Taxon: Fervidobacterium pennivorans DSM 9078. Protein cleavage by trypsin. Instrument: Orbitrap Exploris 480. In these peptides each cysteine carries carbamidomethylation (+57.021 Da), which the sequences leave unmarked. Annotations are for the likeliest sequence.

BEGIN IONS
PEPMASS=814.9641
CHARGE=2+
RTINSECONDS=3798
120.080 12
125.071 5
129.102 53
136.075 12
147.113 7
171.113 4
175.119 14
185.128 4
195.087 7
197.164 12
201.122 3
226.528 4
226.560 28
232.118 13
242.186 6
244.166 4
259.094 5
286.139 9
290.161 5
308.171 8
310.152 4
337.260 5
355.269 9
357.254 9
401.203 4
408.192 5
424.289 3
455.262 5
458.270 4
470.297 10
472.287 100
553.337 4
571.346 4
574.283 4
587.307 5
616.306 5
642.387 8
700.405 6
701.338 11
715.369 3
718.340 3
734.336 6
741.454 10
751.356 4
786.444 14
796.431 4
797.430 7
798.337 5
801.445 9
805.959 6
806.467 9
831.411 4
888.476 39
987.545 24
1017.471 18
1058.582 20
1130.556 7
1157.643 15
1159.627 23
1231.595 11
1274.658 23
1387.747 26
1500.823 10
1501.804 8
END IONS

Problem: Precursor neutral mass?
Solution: 1627.914 Da, calculated as (m/z − 1.00728) × 2.

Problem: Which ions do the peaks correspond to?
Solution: 175.12 y1 +R, 472.29 y4 +PTV, 801.45 y7 +TLD, 888.48 y8 +S, 987.55 y9 +V, 1058.58 y10 +A, 1159.63 y11 +T, 1274.66 y12 +D, 1387.75 y13 +L, 1500.82 y14 +L, 242.19 b2 +KL, 355.27 b3 +L, 470.30 b4 +D, 571.35 b5 +T, 642.39 b6 +A, 741.45 b7 +V, 1157.64 b11, 455.26 y4-NH3, 337.26 b3-H2O, 553.34 b5-H2O, 805.96 parent-H2O++, 171.11 internal AV, 201.12 internal TV, 401.20 internal LDTA, 806.47 parent-H2O++ iso1

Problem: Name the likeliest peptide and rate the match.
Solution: KLLDTAVSTLDPTVR (0.99)